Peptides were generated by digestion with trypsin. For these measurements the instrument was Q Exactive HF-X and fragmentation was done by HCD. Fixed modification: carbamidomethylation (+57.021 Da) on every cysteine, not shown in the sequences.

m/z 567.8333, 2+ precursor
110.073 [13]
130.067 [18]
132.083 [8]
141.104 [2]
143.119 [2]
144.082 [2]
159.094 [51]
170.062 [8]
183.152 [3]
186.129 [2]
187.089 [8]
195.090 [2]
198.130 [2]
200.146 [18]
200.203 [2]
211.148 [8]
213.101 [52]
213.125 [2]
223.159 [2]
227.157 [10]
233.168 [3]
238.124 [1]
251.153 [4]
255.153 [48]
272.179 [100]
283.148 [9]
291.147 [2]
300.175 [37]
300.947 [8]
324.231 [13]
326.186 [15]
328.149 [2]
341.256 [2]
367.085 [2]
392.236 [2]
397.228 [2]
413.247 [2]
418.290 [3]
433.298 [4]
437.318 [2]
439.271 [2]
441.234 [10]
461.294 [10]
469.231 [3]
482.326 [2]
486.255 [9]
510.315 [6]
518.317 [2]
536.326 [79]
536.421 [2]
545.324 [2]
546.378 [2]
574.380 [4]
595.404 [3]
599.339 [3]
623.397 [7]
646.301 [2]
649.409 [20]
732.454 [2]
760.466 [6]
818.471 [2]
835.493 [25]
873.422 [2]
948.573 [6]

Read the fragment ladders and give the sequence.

For precursor m/z 567.8333 and charge 2+: neutral mass 1133.652 Da.

y ions read from the C-terminal end; the starting point is water plus a proton (19.018):
y2 213.101: +194.083 = a mass that would fit G + H
y3 326.186: +113.085 = L/I
y4 439.271: +113.085 = L/I
y5 536.326: +97.055 = P
y6 649.409: +113.083 = L/I
y7 835.493: +186.084 = W
y8 948.573: +113.080 = L/I
Interval from the last y ion to the full peptide (MH+): 186.09 = W

b series | from N-terminus | start H+ (1.007):
b2 300.175: +299.168 = a mass that would fit L/I + W
b3 486.255: +186.080 = W
b4 599.339: +113.084 = L/I

These steps get as far as WLWLPLL<gap 194.083>, leaving the gaps open. Read L as L or I.

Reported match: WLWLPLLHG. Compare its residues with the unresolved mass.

Gap 194.083 -> HG (194.080)
The whole peptide comes to 1133.639 Da, against 1133.652 measured.

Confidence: high
Peak annotations:
* 110.073 = Imm-H
* 159.094 = Imm-W
* 183.152 = internal-LP-CO
* 195.090 = y2-H2O
* 211.148 = internal-LP
* 213.101 = y2
* 223.159 = internal-LH-CO
* 251.153 = internal-LH
* 272.179 = a2
* 300.175 = b2
* 324.231 = internal-LPL
* 326.186 = y3
* 397.228 = internal-WLP
* 437.318 = internal-LPLL
* 439.271 = y4
* 461.294 = internal-PLLH
* 486.255 = b3
* 510.315 = internal-LWLP
* 536.326 = y5
* 599.339 = b4
* 649.409 = y6
* 835.493 = y7
* 948.573 = y8